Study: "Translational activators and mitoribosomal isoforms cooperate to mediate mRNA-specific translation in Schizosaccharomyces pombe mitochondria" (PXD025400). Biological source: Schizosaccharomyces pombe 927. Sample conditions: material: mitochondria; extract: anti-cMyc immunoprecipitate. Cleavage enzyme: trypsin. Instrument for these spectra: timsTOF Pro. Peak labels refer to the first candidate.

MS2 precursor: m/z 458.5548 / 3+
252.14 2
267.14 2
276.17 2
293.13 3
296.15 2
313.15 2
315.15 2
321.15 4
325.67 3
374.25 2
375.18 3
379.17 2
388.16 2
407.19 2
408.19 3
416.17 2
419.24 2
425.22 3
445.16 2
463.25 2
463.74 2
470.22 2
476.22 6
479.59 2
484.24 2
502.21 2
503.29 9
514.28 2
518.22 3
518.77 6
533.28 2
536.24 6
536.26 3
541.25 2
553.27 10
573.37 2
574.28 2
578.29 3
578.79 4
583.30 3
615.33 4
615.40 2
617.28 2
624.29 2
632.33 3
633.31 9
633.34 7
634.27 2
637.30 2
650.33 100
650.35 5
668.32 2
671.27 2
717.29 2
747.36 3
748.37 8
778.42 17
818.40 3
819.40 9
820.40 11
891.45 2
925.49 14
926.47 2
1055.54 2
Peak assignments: 313.15 = int PQS, 321.15 = y2-NH3, 325.67 = y5 2+, 379.17 = int QSY, 408.19 = y3-NH3, 425.22 = y3, 463.25 = y7 2+, 476.22 = int PQSY, 518.77 = y8-H2O 2+, 536.24 = y4-NH3, 553.27 = y4, 578.29 = y9 2+, 578.79 = y9 2+ M+1, 633.31 = y5-NH3, 650.33 = y5, 778.42 = y6, 925.49 = y7
ID: SMTEFKPQSYR
Match confidence: very strong
Modifications: none
Formula: C60H92N16O19S
Calculated monoisotopic mass: 1372.6445 Da
Error: -1.4 ppm
Bonds covered: 6 of 10
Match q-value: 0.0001
Order not fixed by the main ion series: S1-M2, T3-E4, S9-R11